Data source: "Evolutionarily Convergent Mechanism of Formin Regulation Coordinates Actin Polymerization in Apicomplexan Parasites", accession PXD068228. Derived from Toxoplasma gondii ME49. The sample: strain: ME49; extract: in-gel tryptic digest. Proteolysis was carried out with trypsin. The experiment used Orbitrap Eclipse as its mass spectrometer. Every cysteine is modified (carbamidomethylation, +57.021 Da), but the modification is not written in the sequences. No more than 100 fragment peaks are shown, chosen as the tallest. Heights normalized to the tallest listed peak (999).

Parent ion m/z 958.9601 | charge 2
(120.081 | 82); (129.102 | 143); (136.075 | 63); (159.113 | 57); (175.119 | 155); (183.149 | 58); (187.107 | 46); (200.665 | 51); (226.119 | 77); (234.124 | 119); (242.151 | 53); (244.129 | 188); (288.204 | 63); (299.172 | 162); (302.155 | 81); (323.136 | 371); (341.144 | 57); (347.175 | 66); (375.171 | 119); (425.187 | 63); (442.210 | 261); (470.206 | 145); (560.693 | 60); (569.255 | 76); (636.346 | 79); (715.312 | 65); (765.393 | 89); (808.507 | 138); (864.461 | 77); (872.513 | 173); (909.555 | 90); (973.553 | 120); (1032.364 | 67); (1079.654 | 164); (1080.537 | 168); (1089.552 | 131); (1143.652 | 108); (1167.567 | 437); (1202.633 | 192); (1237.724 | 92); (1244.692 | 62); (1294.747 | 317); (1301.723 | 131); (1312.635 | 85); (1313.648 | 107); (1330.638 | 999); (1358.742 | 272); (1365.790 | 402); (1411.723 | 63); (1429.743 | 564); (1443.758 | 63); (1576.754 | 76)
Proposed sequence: EPNFVYSSEVETFVNR
Match probability: 99%
Modified residues: none; Calculated monoisotopic mass: 1915.8952 Da; Precursor error: +5.4 ppm; Matched intensity: 38%; Cleavages seen: 8 of 15; From protein: Transmembrane protein (TGME49_246580, A0A125YJ87); Location: 42-57; Species: Toxoplasma gondii; Order not shown by the fragments: E1-N3, F4-V5, S8-E9, T12-N15
Explained peaks:
y1: 175.12
y5: 636.35
y6: 765.39
y7: 864.46
y9: 1080.54
y10: 1167.57
y11: 1330.64
y13: 1576.75
b3: 341.14
y11-18: 1312.64
b3-18: 323.14
b4-18: 470.21
F immonium: 120.08
Y immonium: 136.08
y11-18 isotope: 1313.65